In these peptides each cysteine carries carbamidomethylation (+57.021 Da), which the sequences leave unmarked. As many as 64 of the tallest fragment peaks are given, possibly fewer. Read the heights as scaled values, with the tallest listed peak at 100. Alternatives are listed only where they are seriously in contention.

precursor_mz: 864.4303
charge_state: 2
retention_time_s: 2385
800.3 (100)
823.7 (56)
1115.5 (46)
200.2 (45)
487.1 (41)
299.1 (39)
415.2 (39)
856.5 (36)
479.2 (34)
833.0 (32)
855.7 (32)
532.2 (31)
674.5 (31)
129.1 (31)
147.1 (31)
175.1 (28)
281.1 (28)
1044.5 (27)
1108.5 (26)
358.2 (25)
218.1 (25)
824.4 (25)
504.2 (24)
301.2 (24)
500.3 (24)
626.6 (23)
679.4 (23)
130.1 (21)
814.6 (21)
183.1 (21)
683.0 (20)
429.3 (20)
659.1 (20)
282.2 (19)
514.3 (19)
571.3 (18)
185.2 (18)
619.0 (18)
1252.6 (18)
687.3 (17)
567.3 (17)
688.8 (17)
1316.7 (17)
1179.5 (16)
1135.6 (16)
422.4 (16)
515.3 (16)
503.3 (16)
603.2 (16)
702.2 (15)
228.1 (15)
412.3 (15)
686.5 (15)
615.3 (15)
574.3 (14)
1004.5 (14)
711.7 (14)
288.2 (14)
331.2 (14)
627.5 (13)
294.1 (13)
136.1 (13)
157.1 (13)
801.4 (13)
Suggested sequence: QVALHAENWTVGGM[Oxidation]AK - confident
Modified residues: oxidation on M14; Theoretical neutral mass: 1726.8461 Da; Mass error: -0.0 ppm; Share of listed intensity explained: 34%; Bond coverage: 10 of 15; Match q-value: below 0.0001; Source protein: Arginine biosynthesis bifunctional protein ArgJ (argJ, A0QYT1); Protein's organism: Mycolicibacterium smegmatis; Residues the ladder does not order: E7-W9, T10-V11, G12-M14
Peak identities: y1+ at 147.1, y2+ at 218.1, y5+ at 479.2, y7+ at 679.4, y10+ at 1108.5, y11+ at 1179.5, y12+ at 1316.7, y15++ at 800.3, b2+ at 228.1, b3+ at 299.1, b4+ at 412.3, y1-H2O+ at 129.1, b3-H2O+ at 281.1, b5-NH3+ at 532.2, b6-NH3+ at 603.2, a2+ at 200.2, p-H2O++ at 855.7

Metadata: The specimen is from Mycolicibacterium smegmatis. Recorded for this sample: material: whole cells; medium: Middlebrook 7H9; time: mid-exponential phase (OD600 0.8); genotype: nagA deletion mutant. Proteolysis was carried out with trypsin. Mass spectrometer: Orbitrap Fusion. Fragment tolerance: 0.5 m/z.